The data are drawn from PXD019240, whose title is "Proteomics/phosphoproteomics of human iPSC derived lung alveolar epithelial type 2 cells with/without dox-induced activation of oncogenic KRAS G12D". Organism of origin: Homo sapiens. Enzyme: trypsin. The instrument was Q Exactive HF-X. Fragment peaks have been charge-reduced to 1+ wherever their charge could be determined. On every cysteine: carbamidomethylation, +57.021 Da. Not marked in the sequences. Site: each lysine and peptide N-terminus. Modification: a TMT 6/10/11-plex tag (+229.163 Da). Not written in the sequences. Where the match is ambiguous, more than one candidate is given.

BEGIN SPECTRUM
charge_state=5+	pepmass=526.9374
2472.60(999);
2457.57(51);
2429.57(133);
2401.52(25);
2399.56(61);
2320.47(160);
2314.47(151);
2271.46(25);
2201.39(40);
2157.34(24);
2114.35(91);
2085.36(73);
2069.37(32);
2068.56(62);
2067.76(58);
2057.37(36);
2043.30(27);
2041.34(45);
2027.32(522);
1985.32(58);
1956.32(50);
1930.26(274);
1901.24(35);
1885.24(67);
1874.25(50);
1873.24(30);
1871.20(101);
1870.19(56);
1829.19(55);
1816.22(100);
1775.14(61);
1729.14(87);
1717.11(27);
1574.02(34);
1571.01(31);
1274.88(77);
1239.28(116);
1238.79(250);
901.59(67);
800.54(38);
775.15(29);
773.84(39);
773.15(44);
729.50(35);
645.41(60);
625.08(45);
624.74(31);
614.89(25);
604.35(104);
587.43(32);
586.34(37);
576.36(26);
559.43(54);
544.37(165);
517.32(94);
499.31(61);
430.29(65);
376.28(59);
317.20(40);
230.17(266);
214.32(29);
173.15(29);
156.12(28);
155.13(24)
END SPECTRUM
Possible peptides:
#1 SLSSPGGPSKPKKSK - 99%
PTMs: only the fixed ones
Molecular formula: C104[13C]20H213N24[15N]5O31
Calculated monoisotopic mass: 2629.6505 Da
Bonds covered: 9 of 14
Protein match: Tether containing UBX domain for GLUT4 (ASPSCR1, Q9BZE9)
Protein's organism: Homo sapiens
Assignments:
ion	m/z
cleaved tag	230.17
b1	317.20
y1	376.28
b2	430.29
b3-H2O	499.31
b3	517.32
a4	576.36
b4-H2O	586.34
b4	604.35
y5	1274.88
y8	1816.22
y9	1873.24
y9 isotope	1874.25
y10	1930.26
y11	2027.32
y12	2114.35
y13	2201.39
y14	2314.47